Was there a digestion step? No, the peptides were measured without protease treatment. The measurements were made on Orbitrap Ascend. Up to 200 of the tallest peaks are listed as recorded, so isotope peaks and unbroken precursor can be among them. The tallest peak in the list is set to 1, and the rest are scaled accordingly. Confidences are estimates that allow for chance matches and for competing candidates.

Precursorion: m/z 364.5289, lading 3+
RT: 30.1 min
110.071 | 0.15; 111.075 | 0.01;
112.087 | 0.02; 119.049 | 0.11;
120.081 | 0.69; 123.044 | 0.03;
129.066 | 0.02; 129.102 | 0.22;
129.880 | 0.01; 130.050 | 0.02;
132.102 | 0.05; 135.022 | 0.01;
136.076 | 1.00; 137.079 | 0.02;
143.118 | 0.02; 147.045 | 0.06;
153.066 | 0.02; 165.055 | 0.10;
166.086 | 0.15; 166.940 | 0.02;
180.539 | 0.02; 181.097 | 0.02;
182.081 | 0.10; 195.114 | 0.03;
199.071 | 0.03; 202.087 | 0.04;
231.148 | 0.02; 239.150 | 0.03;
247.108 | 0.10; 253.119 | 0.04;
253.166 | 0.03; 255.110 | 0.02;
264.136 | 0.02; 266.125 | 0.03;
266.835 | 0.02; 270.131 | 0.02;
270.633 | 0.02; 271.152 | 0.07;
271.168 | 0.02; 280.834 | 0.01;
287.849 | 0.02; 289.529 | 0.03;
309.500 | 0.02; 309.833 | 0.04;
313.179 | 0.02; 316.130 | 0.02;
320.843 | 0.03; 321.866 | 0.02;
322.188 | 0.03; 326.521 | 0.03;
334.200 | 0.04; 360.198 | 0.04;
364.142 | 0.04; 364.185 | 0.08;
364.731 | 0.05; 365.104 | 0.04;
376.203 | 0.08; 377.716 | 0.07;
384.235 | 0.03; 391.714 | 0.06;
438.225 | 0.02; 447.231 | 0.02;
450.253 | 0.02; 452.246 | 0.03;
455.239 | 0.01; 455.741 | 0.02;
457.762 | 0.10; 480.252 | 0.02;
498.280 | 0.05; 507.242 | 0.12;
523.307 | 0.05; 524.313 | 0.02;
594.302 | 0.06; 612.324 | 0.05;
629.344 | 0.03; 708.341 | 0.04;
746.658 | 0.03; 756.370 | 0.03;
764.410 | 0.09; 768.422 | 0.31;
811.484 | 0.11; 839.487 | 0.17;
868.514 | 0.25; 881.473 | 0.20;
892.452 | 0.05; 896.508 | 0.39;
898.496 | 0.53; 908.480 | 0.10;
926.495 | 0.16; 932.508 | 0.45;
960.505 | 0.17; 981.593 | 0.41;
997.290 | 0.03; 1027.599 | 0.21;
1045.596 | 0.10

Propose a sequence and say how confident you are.
NRLNNRASF - 99%

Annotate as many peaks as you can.
  112.087 imm. R-NH3
  120.081 imm. F
  166.086 y1
  253.119 y2
  271.152 b2
  376.203 b6-NH3^2
  384.235 b3
  455.239 b8-NH3^2
  480.252 y4
  498.280 b4
  594.302 y5
  612.324 b5
  708.341 y6
  768.422 b6
  898.496 a8
  908.480 b8-H2O
  926.495 b8
  960.505 y8-NH3

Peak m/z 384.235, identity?
The peak at m/z 384.235 belongs to b3, i.e. the first 3 residues (NRL), charge 1+.

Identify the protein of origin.
Mitochondrial disaggregase (CLPB, Q9H078), residues 256 to 264.

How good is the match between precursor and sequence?
A theoretical m/z of 364.5283 puts the error at +1.5 ppm.

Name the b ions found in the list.
b2, b3, b4, b5, b6 and b8.